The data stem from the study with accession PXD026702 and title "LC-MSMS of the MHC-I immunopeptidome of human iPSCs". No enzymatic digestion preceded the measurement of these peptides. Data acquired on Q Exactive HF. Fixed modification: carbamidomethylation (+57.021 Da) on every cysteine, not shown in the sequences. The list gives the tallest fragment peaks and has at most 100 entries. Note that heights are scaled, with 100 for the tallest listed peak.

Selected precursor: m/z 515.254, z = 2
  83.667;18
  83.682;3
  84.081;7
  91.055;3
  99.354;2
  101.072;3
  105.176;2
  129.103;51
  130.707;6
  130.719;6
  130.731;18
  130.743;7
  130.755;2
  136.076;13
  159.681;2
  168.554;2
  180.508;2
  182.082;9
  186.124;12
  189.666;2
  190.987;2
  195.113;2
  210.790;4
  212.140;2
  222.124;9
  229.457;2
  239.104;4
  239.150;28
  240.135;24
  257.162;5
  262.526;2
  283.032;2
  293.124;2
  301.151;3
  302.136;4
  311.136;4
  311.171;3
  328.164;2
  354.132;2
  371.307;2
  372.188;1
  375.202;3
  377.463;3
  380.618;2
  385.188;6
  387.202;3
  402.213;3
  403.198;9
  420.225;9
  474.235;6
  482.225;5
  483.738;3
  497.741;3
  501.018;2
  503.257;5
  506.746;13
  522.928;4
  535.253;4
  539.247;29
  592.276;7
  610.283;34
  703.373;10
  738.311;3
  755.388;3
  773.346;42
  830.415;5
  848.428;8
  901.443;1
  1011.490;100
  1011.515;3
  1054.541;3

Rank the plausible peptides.
QKYAGKDGY, probability 99%

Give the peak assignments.
182.082 [y1 +Y], 239.104 [y2 +G], 354.132 [y3 +D], 482.225 [y4 +K], 539.247 [y5 +G], 610.283 [y6 +A], 773.346 [y7 +Y], 901.443 [y8 +K], 257.162 [b2 +QK], 420.225 [b3 +Y], 848.428 [b8], 592.276 [y6-H2O], 239.150 [b2-H2O], 240.135 [b2-NH3], 402.213 [b3-H2O], 403.198 [b3-NH3], 474.235 [b4-NH3], 387.202 [b7-H2O^2+], 830.415 [b8-H2O], 101.072 [a1], 506.746 [prec-NH3^2+], 186.124 [internal GK], 301.151 [internal GKD], 372.188 [internal AGKD], 84.081 [K-NH3 immonium], 136.076 [Y immonium]

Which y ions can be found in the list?
y1, y2, y3, y4, y5, y6, y7 and y8.

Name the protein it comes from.
Protein S100-A11 (S100A11, P31949), residues 22 to 30.